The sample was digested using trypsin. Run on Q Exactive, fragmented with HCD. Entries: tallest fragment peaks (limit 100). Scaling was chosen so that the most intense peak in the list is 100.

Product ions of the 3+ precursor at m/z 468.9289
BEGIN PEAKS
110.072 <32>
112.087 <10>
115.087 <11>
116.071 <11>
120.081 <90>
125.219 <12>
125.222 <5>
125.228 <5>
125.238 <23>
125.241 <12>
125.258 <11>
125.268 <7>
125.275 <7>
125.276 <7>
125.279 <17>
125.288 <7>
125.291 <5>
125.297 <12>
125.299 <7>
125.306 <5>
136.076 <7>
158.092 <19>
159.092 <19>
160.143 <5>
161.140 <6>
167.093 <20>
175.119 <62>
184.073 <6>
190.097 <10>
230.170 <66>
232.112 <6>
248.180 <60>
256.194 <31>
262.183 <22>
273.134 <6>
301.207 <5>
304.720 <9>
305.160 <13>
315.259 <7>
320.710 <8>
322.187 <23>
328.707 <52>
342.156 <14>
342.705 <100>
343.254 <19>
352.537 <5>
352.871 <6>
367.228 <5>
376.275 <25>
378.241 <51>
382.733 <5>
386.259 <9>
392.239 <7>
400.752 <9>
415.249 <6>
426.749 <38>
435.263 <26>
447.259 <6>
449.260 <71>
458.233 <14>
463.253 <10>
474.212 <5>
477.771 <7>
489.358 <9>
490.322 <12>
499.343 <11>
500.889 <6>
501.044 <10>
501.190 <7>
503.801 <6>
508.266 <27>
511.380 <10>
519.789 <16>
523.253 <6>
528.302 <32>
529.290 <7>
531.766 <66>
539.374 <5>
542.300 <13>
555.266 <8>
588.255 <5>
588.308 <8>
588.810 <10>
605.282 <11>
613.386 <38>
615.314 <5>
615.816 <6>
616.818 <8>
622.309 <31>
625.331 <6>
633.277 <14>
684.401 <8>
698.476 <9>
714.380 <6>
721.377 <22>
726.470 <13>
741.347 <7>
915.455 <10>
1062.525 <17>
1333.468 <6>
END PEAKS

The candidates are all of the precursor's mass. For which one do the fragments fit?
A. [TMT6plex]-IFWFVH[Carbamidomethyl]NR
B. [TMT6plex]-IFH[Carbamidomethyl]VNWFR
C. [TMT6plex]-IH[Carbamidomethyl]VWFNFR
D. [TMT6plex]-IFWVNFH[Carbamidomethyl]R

B, [TMT6plex]-IFH[Carbamidomethyl]VNWFR. Matching the b and y ions to the spectrum gives 7 for A, 16 for B, 6 for C and 7 for D.

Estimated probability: 90%
Ion assignments: 175.12 [y1], 322.19 [y2], 508.27 [y3], 622.31 [y4], 721.38 [y5], 915.46 [y6], 458.23 [y6 2+], 1062.53 [y7], 531.77 [y7 2+], 343.25 [b1], 490.32 [b2], 684.40 [b3], 342.71 [b3 2+], 392.24 [b4 2+], 449.26 [b5 2+], 542.30 [b6 2+], 158.09 [y1-NH3], 305.16 [y2-NH3], 605.28 [y4-NH3], 523.25 [y7-NH3 2+], 315.26 [a1], 463.25 [precursor-NH3 3+], 342.16 [int(FH[Carbamidomethyl])], 555.27 [int(FH[Carbamidomethyl]VN)], 110.07 [imm. H], 112.09 [imm. R-NH3], 120.08 [imm. F], 159.09 [imm. W], 230.17 [whole tag]